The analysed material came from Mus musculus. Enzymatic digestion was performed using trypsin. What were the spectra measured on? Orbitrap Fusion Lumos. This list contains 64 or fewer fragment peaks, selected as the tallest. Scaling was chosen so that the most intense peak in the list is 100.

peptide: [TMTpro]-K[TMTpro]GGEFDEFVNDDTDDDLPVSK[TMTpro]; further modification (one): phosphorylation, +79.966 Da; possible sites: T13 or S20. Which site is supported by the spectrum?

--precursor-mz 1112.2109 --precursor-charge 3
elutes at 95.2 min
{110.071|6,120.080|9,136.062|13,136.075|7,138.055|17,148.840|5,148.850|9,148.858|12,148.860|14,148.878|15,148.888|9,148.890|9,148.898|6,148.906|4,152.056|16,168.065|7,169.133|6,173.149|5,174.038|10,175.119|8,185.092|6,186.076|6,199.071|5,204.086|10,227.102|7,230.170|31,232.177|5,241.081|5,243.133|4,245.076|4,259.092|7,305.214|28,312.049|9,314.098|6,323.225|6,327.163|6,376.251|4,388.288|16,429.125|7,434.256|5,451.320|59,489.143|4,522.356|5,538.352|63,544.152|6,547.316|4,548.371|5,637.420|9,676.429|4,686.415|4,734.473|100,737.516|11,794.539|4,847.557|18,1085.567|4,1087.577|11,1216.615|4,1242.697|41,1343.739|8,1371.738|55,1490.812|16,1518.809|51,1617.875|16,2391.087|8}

ion(s): y(2) at 538.352, y(4) at 734.473 and y(5) at 847.557 | fits: T13 | does not fit: S20. The modification is located at T13, i.e. [TMTpro]-K[TMTpro]GGEFDEFVNDDT[Phospho]DDDLPVSK[TMTpro].

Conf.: 0.99
Assignments: F immonium at 120.080, int DE at 245.076, cleaved tag at 305.214, y(1) at 451.320, y(2) at 538.352, y(3) at 637.420, y(4) at 734.473, b(1) at 737.516, b(2) at 794.539, y(5) at 847.557, b(6) at 1242.697, a(7) at 1343.739, b(7) at 1371.738, a(8) at 1490.812, b(8) at 1518.809, b(9) at 1617.875